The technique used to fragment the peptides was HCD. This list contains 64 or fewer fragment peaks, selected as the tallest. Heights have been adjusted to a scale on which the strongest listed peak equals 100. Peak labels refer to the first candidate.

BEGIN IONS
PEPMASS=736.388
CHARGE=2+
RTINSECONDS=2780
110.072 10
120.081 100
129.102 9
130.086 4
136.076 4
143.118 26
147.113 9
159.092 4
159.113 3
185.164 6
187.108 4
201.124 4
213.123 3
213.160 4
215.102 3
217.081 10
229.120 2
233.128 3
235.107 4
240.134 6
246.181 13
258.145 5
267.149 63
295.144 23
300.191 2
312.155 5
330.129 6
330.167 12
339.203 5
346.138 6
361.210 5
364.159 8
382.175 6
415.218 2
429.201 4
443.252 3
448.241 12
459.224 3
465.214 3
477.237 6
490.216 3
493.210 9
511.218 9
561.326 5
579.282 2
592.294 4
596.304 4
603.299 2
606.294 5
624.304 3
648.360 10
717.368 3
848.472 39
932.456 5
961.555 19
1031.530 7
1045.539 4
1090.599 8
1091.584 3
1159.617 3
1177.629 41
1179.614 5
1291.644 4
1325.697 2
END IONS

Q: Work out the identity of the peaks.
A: 147.113: y1 +K; 246.181: y2 +V; 361.210: y3 +D; 448.241: y4 +S; 561.326: y5 +I; 648.360: y6 +S; 848.472: y8 +IS; 961.555: y9 +I; 1090.599: y10 +E; 1177.629: y11 +S; 295.144: b2 +FF; 382.175: b3 +S; 511.218: b4 +E; 624.304: b5 +I; 129.102: y1-H2O; 130.086: y1-NH3; 1159.617: y11-H2O; 493.210: b4-H2O; 606.294: b5-H2O; 267.149: a2; 596.304: a5; 187.108: internal-DV-CO; 201.124: internal-IS; 215.102: internal-DV; 217.081: internal-SE; 235.107: internal-FS; 312.155: internal-SEI-H2O; 330.167: internal-SEI; 415.218: internal-ISDV; 443.252: internal-SEII; 477.237: internal-FSEI; 120.081: Imm-F

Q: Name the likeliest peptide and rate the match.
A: FFSEIISSISDVK (secure, 99%)

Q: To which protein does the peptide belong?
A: Serine/threonine-protein phosphatase 2A 55 kDa regulatory subunit B alpha isoform (PPP2R2A, P63151), residues 280 to 292; the same sequence is also encoded elsewhere (other genes: 2).

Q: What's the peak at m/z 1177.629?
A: That peak, m/z 1177.629, is y11: the last 11 residues (SEIISSISDVK), charge 1+.